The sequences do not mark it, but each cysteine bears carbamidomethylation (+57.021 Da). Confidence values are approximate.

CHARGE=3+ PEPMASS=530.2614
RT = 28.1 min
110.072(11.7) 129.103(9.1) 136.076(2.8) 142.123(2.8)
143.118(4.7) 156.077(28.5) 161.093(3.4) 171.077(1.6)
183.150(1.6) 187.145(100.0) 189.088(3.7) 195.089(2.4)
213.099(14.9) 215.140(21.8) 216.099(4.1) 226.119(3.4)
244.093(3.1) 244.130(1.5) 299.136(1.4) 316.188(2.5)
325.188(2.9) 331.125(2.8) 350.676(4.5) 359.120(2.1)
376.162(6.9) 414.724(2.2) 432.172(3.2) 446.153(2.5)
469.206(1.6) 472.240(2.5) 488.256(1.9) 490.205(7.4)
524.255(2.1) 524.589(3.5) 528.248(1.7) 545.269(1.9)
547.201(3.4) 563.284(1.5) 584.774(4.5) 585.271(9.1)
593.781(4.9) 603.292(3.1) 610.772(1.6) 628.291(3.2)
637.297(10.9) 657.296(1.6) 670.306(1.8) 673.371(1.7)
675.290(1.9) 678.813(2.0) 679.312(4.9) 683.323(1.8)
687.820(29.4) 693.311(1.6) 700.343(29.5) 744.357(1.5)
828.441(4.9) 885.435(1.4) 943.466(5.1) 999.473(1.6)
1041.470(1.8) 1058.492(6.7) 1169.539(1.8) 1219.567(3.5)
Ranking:
  TLTSQDDKPLNYGH | firm, 99%
Error: +6.0 ppm | Source protein: NF-kappa-B-activating protein (NKAP, Q8N5F7) | Position in protein: 298-311 | Species: Homo sapiens | Order not fixed by the main ion series: none
Ion assignments:
  110.072 immonium H
  136.076 immonium Y
  156.077 y1
  161.093 internal TS-28
  171.077 internal TS-18
  187.145 a2
  189.088 internal TS
  195.089 y2-18
  213.099 y2
  215.140 b2
  216.099 internal SQ
  244.093 internal QD
  244.130 internal DK
  316.188 b3
  325.188 internal PLN
  331.125 internal SQD
  350.676 y6^2+
  359.120 internal QDD
  376.162 y3
  414.724 y7^2+
  432.172 internal TSQD
  446.153 internal SQDD
  472.240 y8^2+
  490.205 y4
  524.255 parent-18^3+
  524.589 parent-17^3+
  584.774 y10-18^2+
  585.271 y10-17^2+
  593.781 y10^2+
  603.292 y5
  628.291 b6-18
  637.297 y11^2+
  678.813 y12-18^2+
  679.312 y12-17^2+
  683.323 y6-17
  687.820 y12^2+
  700.343 y6
  744.357 y13^2+
  828.441 y7
  943.466 y8
  1041.470 y9-17
  1058.492 y9

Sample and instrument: Taxon: Homo sapiens. For these spectra the fragmentation method was HCD.